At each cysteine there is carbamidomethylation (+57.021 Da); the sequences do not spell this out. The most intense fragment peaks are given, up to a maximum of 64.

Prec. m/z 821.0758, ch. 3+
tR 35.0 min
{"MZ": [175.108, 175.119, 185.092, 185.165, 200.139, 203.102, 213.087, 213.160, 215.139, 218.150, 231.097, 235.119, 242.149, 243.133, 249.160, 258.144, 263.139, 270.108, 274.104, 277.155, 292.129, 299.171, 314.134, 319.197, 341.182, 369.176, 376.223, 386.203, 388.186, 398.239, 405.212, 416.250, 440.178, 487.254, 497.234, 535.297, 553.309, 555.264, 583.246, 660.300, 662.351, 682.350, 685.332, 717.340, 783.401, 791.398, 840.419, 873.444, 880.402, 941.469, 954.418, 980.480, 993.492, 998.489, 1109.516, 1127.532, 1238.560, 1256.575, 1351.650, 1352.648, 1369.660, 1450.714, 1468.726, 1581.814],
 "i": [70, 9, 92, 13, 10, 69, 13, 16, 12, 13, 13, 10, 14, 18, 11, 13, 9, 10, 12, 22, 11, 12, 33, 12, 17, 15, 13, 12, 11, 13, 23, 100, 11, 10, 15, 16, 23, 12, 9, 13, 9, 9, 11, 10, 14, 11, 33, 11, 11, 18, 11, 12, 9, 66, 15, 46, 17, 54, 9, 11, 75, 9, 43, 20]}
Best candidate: TTESGLQYLVLEEGTGTEHPTAK
Estimated confidence: high
Also possible: n/a
Molecular formula: C106H169N27O40 | Calculated monoisotopic mass: 2460.2020 Da | Bonds covered: 16 of 22 | Organism: Aliivibrio salmonicida | Order not shown by the fragments: E3-Q7, A22-K23
Fragment assignments: a2 at 175.108, b2-18 at 185.092, internal-LV-28 at 185.165, y2-18 at 200.139, b2 at 203.102, internal-TE-18 at 213.087, internal-LV at 213.160, internal-LE-28 at 215.139, y2 at 218.150, internal-TE at 231.097, internal-HP at 235.119, internal-LQ at 242.149, internal-LE at 243.133, internal-SGL at 258.144, internal-ESG at 274.104, y5^2+ at 277.155, internal-QY at 292.129, internal-GLQ at 299.171, b3-18 at 314.134, y3 at 319.197, internal-YLV at 376.223, internal-SGLQ at 386.203, y4-18 at 398.239, internal-LQY at 405.212, y4 at 416.250, y5-18 at 535.297, y5 at 553.309, y11-18^2+ at 555.264, y6 at 682.350, y13^2+ at 685.332, b7 at 717.340, y7 at 783.401, y8 at 840.419, b8 at 880.402, y9 at 941.469, y10-18 at 980.480, b9 at 993.492, y10 at 998.489, y11-18 at 1109.516, y11 at 1127.532, y12-18 at 1238.560, y12 at 1256.575, y13-18 at 1351.650, y13-18 isotope at 1352.648, y13 at 1369.660, y14-18 at 1450.714, y14 at 1468.726, y15 at 1581.814

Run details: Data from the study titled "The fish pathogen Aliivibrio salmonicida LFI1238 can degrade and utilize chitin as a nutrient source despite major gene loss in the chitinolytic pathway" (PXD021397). The biological source of the sample is Aliivibrio salmonicida LFI1238. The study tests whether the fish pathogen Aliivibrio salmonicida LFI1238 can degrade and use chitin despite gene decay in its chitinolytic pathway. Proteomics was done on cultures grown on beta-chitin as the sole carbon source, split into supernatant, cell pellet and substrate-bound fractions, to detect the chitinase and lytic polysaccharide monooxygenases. Sample details: strain: LFI1238; medium: minimal medium with 1% beta-chitin as sole carbon source; time: mid-exponential phase. Digested with trypsin. Acquisition details: instrument Q Exactive, fragmentation HCD.